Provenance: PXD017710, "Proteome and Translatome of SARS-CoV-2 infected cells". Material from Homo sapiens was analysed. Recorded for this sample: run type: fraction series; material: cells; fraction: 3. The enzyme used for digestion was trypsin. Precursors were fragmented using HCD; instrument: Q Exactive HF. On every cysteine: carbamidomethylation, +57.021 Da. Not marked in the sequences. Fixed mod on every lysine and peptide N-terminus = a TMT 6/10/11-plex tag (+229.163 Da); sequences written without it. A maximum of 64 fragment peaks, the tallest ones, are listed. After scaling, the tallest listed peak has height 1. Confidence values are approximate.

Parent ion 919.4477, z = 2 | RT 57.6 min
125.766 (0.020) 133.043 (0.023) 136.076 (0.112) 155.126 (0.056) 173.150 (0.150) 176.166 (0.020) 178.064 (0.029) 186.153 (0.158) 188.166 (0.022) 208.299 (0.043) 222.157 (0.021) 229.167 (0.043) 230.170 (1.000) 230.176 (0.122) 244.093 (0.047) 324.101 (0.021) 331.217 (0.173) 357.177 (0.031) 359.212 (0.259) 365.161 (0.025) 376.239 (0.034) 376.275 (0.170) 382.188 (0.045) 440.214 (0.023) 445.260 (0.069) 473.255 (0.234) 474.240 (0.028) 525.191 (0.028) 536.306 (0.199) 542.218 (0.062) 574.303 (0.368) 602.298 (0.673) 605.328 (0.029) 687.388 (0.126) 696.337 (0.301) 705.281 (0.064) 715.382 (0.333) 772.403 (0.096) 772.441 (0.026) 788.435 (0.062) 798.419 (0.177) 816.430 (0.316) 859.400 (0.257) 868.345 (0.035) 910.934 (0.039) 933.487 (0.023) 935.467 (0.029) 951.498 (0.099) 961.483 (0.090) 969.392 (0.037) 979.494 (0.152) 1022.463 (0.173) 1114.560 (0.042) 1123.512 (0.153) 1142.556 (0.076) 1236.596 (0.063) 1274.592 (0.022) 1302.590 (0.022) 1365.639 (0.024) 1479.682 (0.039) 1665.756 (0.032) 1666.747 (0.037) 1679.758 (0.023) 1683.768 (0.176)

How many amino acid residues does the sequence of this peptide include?
10 residues in total.

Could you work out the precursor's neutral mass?
Take the m/z, subtract 1.00728, multiply what remains by 2, and you get 1836.881 Da.

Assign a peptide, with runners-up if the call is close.
ENELTYYCCK
Conf.: secure

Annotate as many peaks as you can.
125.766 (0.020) [n/a] 133.043 (0.023) [imm. C(cam)] 136.076 (0.112) [imm. Y] 155.126 (0.056) [n/a] 173.150 (0.150) [n/a] 176.166 (0.020) [n/a] 178.064 (0.029) [n/a] 186.153 (0.158) [n/a] 188.166 (0.022) [n/a] 208.299 (0.043) [n/a] 222.157 (0.021) [n/a] 229.167 (0.043) [n/a] 230.170 (1.000) [tag ion] 230.176 (0.122) [n/a] 244.093 (0.047) [internal NE] 324.101 (0.021) [internal YC] 331.217 (0.173) [a1] 357.177 (0.031) [internal NEL] 359.212 (0.259) [b1] 365.161 (0.025) [n/a] 376.239 (0.034) [n/a] 376.275 (0.170) [y1] 382.188 (0.045) [n/a] 440.214 (0.023) [n/a] 445.260 (0.069) [a2] 473.255 (0.234) [b2] 474.240 (0.028) [n/a] 525.191 (0.028) [n/a] 536.306 (0.199) [y2] 542.218 (0.062) [n/a] 574.303 (0.368) [a3] 602.298 (0.673) [b3] 605.328 (0.029) [n/a] 687.388 (0.126) [a4] 696.337 (0.301) [y3] 705.281 (0.064) [n/a] 715.382 (0.333) [b4] 772.403 (0.096) [n/a] 772.441 (0.026) [n/a] 788.435 (0.062) [a5] 798.419 (0.177) [b5-H2O] 816.430 (0.316) [b5] 859.400 (0.257) [y4] 868.345 (0.035) [n/a] 910.934 (0.039) [precursor-NH3++] 933.487 (0.023) [n/a] 935.467 (0.029) [n/a] 951.498 (0.099) [a6] 961.483 (0.090) [b6-H2O] 969.392 (0.037) [n/a] 979.494 (0.152) [b6] 1022.463 (0.173) [y5] 1114.560 (0.042) [a7] 1123.512 (0.153) [y6] 1142.556 (0.076) [b7] 1236.596 (0.063) [y7] 1274.592 (0.022) [a8] 1302.590 (0.022) [b8] 1365.639 (0.024) [y8] 1479.682 (0.039) [y9] 1665.756 (0.032) [n/a] 1666.747 (0.037) [n/a] 1679.758 (0.023) [n/a] 1683.768 (0.176) [n/a]

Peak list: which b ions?
b1, b2, b3, b4, b5, b6, b7 and b8.

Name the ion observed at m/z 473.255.
mz=473.255; ion=b2; description=the first 2 residues (EN), charge 1+

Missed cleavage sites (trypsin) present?
No.

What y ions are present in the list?
y1, y2, y3, y4, y5, y6, y7, y8 and y9.